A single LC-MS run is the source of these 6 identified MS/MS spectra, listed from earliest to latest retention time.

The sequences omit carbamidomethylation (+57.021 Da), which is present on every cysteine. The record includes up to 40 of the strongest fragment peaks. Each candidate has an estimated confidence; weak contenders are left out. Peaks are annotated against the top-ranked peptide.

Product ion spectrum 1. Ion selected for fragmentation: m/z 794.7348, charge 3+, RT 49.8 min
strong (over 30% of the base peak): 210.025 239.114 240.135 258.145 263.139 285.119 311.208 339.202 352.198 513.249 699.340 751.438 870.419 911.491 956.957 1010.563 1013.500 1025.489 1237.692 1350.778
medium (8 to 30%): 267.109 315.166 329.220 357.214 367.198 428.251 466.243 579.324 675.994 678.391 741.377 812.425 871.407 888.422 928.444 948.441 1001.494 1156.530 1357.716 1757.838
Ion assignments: 285.119 = y2+, 928.444 = y8+, 1025.489 = y9+, 513.249 = y9++, 1156.530 = y10+, 956.957 = y17++, 1013.500 = y18++, 258.145 = b3+, 357.214 = b4+, 1357.716 = b13+, 267.109 = y2-H2O+, 948.441 = y17-NH3++, 240.135 = b3-H2O+, 339.202 = b4-H2O+, 329.220 = a4+
Ranking:
1) VGTVIGSNKLEQMPSKEDAIEH | 0.90
Modified residues: none | Error: -3.0 ppm | Protein match: Poly [ADP-ribose] polymerase 1 (PARP1, P09874) | Location: 592-613 | Neutral mass: 2381.183 Da

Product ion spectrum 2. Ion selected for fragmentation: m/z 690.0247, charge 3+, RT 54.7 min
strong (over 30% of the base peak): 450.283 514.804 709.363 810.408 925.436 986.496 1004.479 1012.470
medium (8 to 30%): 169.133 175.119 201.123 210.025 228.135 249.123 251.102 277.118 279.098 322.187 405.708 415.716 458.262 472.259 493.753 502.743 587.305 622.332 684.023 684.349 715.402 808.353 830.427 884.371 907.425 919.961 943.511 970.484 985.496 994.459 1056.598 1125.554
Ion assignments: 450.283 = y3+, 622.332 = y5+, 709.363 = y6+, 810.408 = y7+, 405.708 = y7++, 925.436 = y8+, 1012.470 = y9+, 1125.554 = y10+, 919.961 = y16++, 970.484 = y17++, 458.262 = b4+, 587.305 = b5+, 715.402 = b6+, 830.427 = b7+, 415.716 = b7++, 943.511 = b8+, 472.259 = b8++, 1056.598 = b9+, 907.425 = y8-H2O+, 994.459 = y9-H2O+, 684.023 = p-H2O+++, 684.349 = p-NH3+++, 201.123 = internal-IS
Ranking:
1) KTDLEKDIISDTSGDFRK | 0.99
Modified residues: none | Error: +1.9 ppm | Neutral mass: 2067.052 Da

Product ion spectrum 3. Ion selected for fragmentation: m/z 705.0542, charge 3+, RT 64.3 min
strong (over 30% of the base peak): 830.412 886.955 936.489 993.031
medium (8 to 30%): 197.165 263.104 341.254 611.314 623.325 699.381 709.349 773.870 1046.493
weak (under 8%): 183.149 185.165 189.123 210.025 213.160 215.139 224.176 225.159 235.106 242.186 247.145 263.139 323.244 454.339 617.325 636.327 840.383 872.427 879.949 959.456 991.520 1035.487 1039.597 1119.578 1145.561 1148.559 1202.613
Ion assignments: 617.325 = y5+, 623.325 = y10++, 709.349 = y12++, 773.870 = y13++, 830.412 = y14++, 886.955 = y15++, 936.489 = y16++, 993.031 = y17++, 242.186 = b2+, 341.254 = b3+, 454.339 = b4+, 224.176 = b2-H2O+, 225.159 = b2-NH3+, 323.244 = b3-H2O+, 699.381 = p-NH3+++, 185.165 = internal-LV-CO, 213.160 = internal-LV
Ranking:
1) KLVIIEGDLERTEERAEL | 0.99
Modified residues: none | Error: -0.9 ppm | Protein match: Tropomyosin alpha-3 chain (TPM3, P06753) | Location: 169-186 | Neutral mass: 2112.141 Da

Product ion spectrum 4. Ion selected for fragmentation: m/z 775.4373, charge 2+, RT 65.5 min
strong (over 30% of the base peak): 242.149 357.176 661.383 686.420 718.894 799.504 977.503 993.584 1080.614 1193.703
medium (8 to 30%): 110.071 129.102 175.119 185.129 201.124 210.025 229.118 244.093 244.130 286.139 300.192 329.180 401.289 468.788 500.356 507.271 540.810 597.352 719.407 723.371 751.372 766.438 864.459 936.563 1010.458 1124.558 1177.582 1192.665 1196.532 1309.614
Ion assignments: 175.119 = y1+, 401.289 = y3+, 500.356 = y4+, 686.420 = y6+, 799.504 = y7+, 936.563 = y8+, 468.788 = y8++, 993.584 = y9+, 1080.614 = y10+, 540.810 = y10++, 1193.703 = y11+, 597.352 = y11++, 661.383 = y13++, 718.894 = y14++, 229.118 = b2+, 286.139 = b3+, 357.176 = b4+, 751.372 = b8+, 864.459 = b9+, 201.124 = a2+, 329.180 = a4+, 766.438 = p-H2O++, 185.129 = internal-AL, 242.149 = internal-GAL, 244.093 = internal-DGA, 110.071 = imm(H)
Ranking:
1) IDGALSGHLGEVLIR | 0.99
Modified residues: none | Error: -1.5 ppm | Protein match: Small nuclear ribonucleoprotein F (SNRPF, P62306) | Location: 51-65 | Neutral mass: 1548.860 Da

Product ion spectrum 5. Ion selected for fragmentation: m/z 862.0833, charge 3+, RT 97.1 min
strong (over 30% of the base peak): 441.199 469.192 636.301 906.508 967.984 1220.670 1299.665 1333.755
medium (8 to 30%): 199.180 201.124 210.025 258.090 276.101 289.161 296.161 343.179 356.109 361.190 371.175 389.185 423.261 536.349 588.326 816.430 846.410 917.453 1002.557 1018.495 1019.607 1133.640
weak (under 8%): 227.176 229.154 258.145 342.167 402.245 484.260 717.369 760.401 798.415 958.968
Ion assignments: 289.161 = y3+, 402.245 = y4+, 588.326 = y5+, 717.369 = y6+, 846.410 = y7+, 917.453 = y8+, 1018.495 = y9+, 1299.665 = y12+, 967.984 = y19++, 356.109 = b3-NH3+, 469.192 = b4-NH3+, 296.161 = internal-PPT
Ranking:
1) QEDLYPPTAGPDPALTAEEWLGGR with an M+1 precursor | 0.90
Modified residues: none | Protein match: Coronin-1A (CORO1A, P31146) | Location: 360-383 | Neutral mass: 2583.228 Da (M+1 peak)

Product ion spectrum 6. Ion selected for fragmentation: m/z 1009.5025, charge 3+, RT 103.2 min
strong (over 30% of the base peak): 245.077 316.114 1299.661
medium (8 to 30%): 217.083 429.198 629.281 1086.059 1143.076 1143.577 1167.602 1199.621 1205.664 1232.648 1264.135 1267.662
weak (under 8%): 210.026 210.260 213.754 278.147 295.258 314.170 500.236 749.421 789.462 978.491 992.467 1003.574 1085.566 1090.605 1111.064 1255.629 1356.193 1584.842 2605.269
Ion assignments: 789.462 = y6+, 1205.664 = y10+, 978.491 = y16++, 1085.566 = y18++, 1143.076 = y19++, 1199.621 = y20++, 1264.135 = y21++, 1299.661 = y22++, 1356.193 = y23++, 245.077 = b2+, 316.114 = b3+, 429.198 = b4+, 500.236 = b5+, 629.281 = b6+, 1255.629 = y21-NH3++, 1267.662 = y22-CH4SO++, 217.083 = a2+, 314.170 = internal-EAI
Ranking:
1) DEAIAELDTLNEESYKDSTLIM(ox)QLLR | 0.90
Modified residues: oxidation on M22 | Error: +1.8 ppm | Protein match: 14-3-3 protein beta/alpha (YWHAB, P31946) | Location: 199-224 | Neutral mass: 3025.486 Da

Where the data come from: The specimen is from Homo sapiens. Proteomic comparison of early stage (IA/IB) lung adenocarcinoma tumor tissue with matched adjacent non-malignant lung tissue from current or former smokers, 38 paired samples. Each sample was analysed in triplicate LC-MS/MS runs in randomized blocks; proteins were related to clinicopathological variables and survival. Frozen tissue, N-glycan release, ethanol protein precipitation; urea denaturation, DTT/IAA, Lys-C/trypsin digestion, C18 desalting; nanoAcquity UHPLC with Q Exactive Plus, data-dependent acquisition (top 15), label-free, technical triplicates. Recorded for this sample: material: lung tissue; clinical group: lung adenocarcinoma tumor; method: nanoLC-MS/MS, Q Exactive Plus, data-dependent, label-free. Fragmentation method: HCD.